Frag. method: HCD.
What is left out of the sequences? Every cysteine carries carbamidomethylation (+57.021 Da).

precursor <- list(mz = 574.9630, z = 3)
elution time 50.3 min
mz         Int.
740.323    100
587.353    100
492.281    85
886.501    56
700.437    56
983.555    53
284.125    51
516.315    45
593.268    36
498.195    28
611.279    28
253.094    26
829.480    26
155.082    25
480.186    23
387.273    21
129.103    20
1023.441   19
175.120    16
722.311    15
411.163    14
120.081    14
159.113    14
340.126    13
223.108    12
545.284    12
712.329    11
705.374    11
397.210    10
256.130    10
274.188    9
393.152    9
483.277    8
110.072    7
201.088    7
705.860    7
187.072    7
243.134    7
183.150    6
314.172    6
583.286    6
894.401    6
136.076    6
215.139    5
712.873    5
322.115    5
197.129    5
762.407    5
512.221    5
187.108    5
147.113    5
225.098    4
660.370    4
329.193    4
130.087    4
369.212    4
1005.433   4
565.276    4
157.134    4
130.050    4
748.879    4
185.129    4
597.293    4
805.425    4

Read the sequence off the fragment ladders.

With a charge of 3+, the precursor at m/z 574.9630 amounts to 1721.867 Da as a neutral molecule.

Beginning at water plus a proton (19.018), read the y ions from the C-terminus:
y1 175.120: +156.102 = R
y2 274.188: +99.068 = V
y3 387.273: +113.085 = L/I
y4 516.315: +129.042 = E
y5 587.353: +71.038 = A
y6 700.437: +113.084 = L/I
y7 829.480: +129.043 = E
y8 886.501: +57.021 = G
y9 983.555: +97.054 = P
Subtract the last y ion from the whole peptide (MH+): 739.32 = residues left unassigned

b series read N-terminus first; origin at a proton (1.007):
b2 253.094: +252.087 = a gap that could be D + H
b3 340.126: +87.032 = S
b4 411.163: +71.037 = A
b5 498.195: +87.032 = S
b6 611.279: +113.084 = L/I
b7 740.323: +129.044 = E
b9 894.401: +154.078 = a gap that could be G + P
b10 1023.441: +129.040 = E

The steps fix <252.087>SASLEPGELAELVR, where a mass stands for residues that they leave open. Mass does not tell L from I, so L stands for either.

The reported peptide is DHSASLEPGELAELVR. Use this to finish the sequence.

252.087 = DH (calculated 252.086)
Total: 1721.858 Da calculated, 1721.867 Da from the precursor.

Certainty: 0.99
Peak annotations:
110.07,imm. H
155.08,internal PG
157.13,internal LA-CO
175.12,y(1)
185.13,internal LA
187.07,internal GE
201.09,internal AE
215.14,internal LE-CO
225.10,a(2)
243.13,internal LE
253.09,b(2)
274.19,y(2)
284.13,internal EPG
314.17,internal ELA
322.12,b(3)-H2O
340.13,b(3)
387.27,y(3)
393.15,b(4)-H2O
397.21,internal LEPG
411.16,b(4)
480.19,b(5)-H2O
483.28,y(9)-H2O²⁺
492.28,y(9)²⁺
498.20,b(5)
512.22,b(10)²⁺
516.32,y(4)
583.29,a(6)
587.35,y(5)
593.27,b(6)-H2O
597.29,internal PGELAE
611.28,b(6)
700.44,y(6)
712.33,a(7)
722.31,b(7)-H2O
740.32,b(7)
829.48,y(7)
886.50,y(8)
894.40,b(9)
983.56,y(9)
1005.43,b(10)-H2O
1023.44,b(10)